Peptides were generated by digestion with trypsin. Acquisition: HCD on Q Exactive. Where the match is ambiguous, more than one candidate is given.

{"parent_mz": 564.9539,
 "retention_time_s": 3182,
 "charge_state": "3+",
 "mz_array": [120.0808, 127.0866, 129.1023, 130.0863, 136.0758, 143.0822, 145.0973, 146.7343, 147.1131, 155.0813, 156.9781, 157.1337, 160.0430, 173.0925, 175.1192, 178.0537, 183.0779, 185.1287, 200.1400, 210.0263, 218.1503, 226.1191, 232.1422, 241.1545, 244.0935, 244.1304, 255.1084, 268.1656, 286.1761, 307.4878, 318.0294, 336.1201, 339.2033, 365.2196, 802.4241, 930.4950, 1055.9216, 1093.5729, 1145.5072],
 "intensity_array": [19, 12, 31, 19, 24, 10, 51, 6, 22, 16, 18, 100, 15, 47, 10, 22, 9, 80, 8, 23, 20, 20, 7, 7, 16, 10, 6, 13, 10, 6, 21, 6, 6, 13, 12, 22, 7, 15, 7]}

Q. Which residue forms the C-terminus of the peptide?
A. Residue: lysine (K).

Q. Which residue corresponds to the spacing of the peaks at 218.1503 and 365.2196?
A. The distance between the peaks is 147.0693, which fits the residue mass of phenylalanine (F), 147.0684.

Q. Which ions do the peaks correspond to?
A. y1+ at 147.11, y2+ at 218.15, y3+ at 365.22, y7+ at 802.42, y9+ at 930.50, b2+ at 185.13, b3+ at 286.18, y1-H2O+ at 129.10, y1-NH3+ at 130.09, y2-H2O+ at 200.14, b3-H2O+ at 268.17, b4-H2O+ at 339.20, a2+ at 157.13, int AA at 143.08, int AT-CO at 145.10, int AT-H2O at 155.08, int AT at 173.09, int ATA-H2O at 226.12, int AGD at 244.09, int ATA at 244.13, int GDY at 336.12, immonium F at 120.08, immonium Y at 136.08

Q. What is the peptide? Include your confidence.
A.
- IATAAGDYGAGSRHFAK - 0.99

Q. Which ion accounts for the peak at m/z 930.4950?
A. m/z 930.4950 = y9+; the last 9 residues (GAGSRHFAK), charge 1+.

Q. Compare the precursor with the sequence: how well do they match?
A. Computed m/z 564.9533, giving +1.1 ppm error.